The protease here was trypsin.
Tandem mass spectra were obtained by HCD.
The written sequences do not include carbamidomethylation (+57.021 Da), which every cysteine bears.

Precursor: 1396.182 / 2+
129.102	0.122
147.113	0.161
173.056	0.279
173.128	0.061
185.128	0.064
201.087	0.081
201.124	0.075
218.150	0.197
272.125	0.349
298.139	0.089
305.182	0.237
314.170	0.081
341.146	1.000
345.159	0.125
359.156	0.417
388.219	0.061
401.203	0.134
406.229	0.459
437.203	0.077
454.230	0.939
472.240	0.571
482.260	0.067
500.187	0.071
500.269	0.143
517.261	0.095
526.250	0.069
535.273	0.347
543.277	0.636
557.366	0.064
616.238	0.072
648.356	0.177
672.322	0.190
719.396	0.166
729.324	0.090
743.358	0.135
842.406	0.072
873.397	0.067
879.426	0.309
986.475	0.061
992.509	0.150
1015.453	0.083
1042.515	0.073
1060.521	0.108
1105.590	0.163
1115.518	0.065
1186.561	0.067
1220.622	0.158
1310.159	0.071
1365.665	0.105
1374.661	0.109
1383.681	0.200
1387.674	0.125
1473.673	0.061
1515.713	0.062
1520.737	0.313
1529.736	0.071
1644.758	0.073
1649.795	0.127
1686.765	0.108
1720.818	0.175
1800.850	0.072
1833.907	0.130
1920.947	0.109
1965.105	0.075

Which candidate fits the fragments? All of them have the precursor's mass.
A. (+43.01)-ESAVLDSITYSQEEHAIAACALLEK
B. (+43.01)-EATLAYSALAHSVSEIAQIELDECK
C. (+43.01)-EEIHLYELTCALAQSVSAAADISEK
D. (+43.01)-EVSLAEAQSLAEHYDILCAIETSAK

Answer: D
Count the b and y ions that match: 4 for A, 4 for B, 4 for C and 27 for D.

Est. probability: 0.99
Assignments: 129.102 y1-H2O | 147.113 y1 | 173.056 b1 | 185.128 int. LA | 201.087 int. AE | 201.124 y2-NH3 | 218.150 y2 | 272.125 b2 | 305.182 y3 | 314.170 int. LAE | 341.146 b3-H2O | 345.159 int. LCA | 359.156 b3 | 388.219 y4-H2O | 401.203 int. SLAE | 406.229 y4 | 454.230 b4-H2O | 472.240 b4 | 517.261 y5-H2O | 535.273 y5 | 543.277 b5 | 648.356 y6 | 672.322 b6 | 719.396 y7 | 743.358 b7 | 879.426 y8 | 992.509 y9 | 1060.521 y19(2+) | 1105.590 y10 | 1220.622 y11 | 1310.159 y24(2+) | 1365.665 y12-H2O | 1383.681 y12 | 1387.674 p-NH3(2+) | 1520.737 y13 | 1649.795 y14 | 1686.765 b15 | 1720.818 y15 | 1833.907 y16 | 1920.947 y17